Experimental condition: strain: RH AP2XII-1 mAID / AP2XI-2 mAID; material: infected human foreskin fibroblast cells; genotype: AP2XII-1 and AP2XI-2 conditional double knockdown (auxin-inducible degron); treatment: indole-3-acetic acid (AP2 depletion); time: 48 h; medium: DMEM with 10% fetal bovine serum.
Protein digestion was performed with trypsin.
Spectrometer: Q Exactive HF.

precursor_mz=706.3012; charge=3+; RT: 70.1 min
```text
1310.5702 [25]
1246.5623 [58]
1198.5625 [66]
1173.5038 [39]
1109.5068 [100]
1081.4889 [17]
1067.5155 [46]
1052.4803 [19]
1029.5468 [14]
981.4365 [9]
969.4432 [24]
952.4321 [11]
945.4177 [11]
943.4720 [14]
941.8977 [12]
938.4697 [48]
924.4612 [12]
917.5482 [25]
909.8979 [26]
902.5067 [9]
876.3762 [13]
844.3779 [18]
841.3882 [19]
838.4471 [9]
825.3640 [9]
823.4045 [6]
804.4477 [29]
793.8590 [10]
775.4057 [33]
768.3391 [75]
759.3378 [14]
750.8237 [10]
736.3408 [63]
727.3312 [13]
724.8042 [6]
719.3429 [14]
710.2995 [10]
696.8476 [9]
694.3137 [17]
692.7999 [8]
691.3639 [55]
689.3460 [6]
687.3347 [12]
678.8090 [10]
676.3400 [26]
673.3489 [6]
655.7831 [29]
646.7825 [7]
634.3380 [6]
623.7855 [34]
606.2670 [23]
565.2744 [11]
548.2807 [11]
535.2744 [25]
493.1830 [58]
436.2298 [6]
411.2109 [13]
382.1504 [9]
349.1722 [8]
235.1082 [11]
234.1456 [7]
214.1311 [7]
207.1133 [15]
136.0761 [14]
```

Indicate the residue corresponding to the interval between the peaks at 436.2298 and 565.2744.
The difference is 129.0446, which corresponds to glutamate (E), residue mass 129.0426.

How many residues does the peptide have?
17 residues.

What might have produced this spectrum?
YAMTDPQHGM[Oxidation]QFEEFNR - 0.99

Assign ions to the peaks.
436.2298 y3, 565.2744 y4, 694.3137 y5, 841.3882 y6, 969.4432 y7, 1173.5038 y9, 1310.5702 y10, 655.7831 y10^2, 768.3391 y12^2, 876.3762 y14^2, 941.8977 y15^2, 235.1082 b2, 1052.4803 y8-CH4SO, 1109.5068 y9-CH4SO, 1246.5623 y10-CH4SO, 623.7855 y10-CH4SO^2, 646.7825 y10-H2O^2, 736.3408 y12-CH4SO^2, 759.3378 y12-H2O^2, 844.3779 y14-CH4SO^2, 909.8979 y15-CH4SO^2, 207.1133 a2, 136.0761 Y immonium
Further peaks fit a co-eluting peptide: VLMEYVQASSGAR, charge 2, m/z 705.86; its peaks: 548.2807 y6, 676.3400 y7, 775.4057 y8, 938.4697 y9, 1067.5155 y10